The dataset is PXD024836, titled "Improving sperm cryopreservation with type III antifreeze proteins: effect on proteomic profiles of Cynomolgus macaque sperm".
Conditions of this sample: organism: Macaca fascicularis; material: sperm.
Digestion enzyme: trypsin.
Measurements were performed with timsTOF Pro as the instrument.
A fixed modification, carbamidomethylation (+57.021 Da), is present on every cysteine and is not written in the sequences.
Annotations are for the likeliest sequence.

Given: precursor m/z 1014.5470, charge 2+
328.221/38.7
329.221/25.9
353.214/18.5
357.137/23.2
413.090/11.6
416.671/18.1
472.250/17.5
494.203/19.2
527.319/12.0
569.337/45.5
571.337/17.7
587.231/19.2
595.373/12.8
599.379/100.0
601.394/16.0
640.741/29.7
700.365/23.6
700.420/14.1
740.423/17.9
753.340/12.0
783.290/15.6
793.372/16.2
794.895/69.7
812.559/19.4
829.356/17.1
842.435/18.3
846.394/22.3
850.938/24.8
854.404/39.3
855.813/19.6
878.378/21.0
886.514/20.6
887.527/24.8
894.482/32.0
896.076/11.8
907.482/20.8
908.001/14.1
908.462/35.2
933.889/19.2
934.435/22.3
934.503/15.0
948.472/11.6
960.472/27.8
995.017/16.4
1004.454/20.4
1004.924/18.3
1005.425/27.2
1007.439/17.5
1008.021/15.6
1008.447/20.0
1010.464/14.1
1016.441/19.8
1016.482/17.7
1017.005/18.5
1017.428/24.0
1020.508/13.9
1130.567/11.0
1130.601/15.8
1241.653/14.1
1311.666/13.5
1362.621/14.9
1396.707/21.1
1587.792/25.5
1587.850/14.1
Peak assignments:
| m/z | ion |
|---|---|
| 599.379 | y5 |
| 700.420 | y6 +T |
| 886.514 | y8 +SV |
| 1130.601 | y10 +ED |
| 1587.792 | y14 |
| 850.938 | y15(2+) +L |
| 907.482 | y16(2+) +L |
| 328.221 | b3 +TLL |
| 842.435 | y15-NH3(2+) |
Possible sequences:
  TLLLPTCVEDSVTPITLR 0.80